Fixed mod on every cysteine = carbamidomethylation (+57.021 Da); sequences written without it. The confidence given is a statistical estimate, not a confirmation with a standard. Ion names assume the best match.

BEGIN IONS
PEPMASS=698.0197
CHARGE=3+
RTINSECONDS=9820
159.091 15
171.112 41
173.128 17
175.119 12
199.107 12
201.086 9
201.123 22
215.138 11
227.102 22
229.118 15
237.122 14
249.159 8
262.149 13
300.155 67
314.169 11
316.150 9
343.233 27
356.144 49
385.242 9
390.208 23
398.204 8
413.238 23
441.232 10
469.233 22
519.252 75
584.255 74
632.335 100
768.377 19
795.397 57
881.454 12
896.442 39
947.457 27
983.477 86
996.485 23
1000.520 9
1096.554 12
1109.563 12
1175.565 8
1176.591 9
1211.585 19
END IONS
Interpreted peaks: y5 (632.335) | y8 (983.477) | y4 (519.252) | int(PEEID) (584.255) | b3 (300.155) | y6 (795.397) | int(PEE) (356.144) | b2 (171.112) | y7 (896.442) | b4 (413.238) | b9 (996.485) | y3 (390.208) | int(PE) (227.102) | int(IS) (201.123) | b7 (768.377) | y10 (1211.585) | int(IS-CO) (173.128) | int(ID) (229.118) | y2 (262.149) | int(PE-CO) (199.107) | b8 (881.454) | b10 (1109.563) | y9 (1096.554) | y1 (175.119) | int(AEL) (314.169) | int(AE) (201.086) | int(DIS) (316.150) | a4 (385.242) | y6++ (398.204)
Candidates, best first:
* VAELPEEIDISTYIEQSR (prob. 99%)
Error: +0.0 ppm
Backbone bonds with an ion: 14 of 17
Source protein: ATP-dependent RNA helicase DDX39A (DDX39A, O00148)
Position in protein: 410-427
Taxon: Homo sapiens
Residues whose order the peaks leave open: V1-A2, P5-E7

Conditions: The sample was prepared from Homo sapiens. Sample conditions: strain: K562; treatment: none (nuclear proteome); extract: nuclear extract, FASP digest; method: label-free, SAX fractionation; fraction: SAX pH 3. Fragmentation method: HCD.